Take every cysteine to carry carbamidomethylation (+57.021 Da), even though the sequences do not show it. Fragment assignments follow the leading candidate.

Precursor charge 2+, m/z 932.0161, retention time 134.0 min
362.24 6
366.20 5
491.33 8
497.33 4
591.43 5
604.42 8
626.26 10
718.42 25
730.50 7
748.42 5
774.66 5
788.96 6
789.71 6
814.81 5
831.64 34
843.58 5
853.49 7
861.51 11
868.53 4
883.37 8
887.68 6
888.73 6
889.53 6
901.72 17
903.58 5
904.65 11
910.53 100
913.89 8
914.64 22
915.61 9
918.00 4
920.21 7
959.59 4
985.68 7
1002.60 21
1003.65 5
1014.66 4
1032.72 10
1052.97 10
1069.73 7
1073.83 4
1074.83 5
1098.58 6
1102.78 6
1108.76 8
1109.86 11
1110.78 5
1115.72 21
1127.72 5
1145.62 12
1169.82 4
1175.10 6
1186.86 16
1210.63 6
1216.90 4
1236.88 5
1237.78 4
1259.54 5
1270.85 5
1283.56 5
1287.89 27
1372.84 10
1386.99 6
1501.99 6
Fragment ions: 362.24 (y(3) +NTK), 491.33 (y(4) +E), 604.42 (y(5) +L), 718.42 (y(6) +N), 831.64 (y(7) +L), 1002.60 (y(8) +K(+43.01)), 1115.72 (y(9) +L), 1186.86 (y(10) +A), 1287.89 (y(11) +T), 1386.99 (y(12) +V), 748.42 (b(7)), 861.51 (b(8) +L), 1032.72 (b(9) +K(+43.01)), 1145.62 (b(10) +L), 1372.84 (b(12) +NL), 1501.99 (b(13) +E), 985.68 (y(8)-NH3), 1169.82 (y(10)-NH3), 1270.85 (y(11)-NH3), 730.50 (b(7)-H2O), 843.58 (b(8)-H2O), 1014.66 (b(9)-H2O), 1127.72 (b(10)-H2O), 1003.65 (y(8) isotope)
Rank 1: LESFVTALK(+43.01)LNLENTK
Probability correct: 0.90
Modified residues: carbamylation on K9 | Theoretical neutral mass: 1862.0149 Da | Intensity explained: 42% | Bonds covered: 10 of 15 | Species: Bacillus subtilis | Neutral mass: 1862.018 Da | Residues whose order the peaks leave open: L1-F4, N14-K16

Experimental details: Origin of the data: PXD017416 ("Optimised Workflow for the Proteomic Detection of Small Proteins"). Biological source: Bacillus subtilis subsp. subtilis str. 168. The sample was digested using trypsin. Fragmentation: CID. Expect fragment mass errors of up to 0.5 m/z.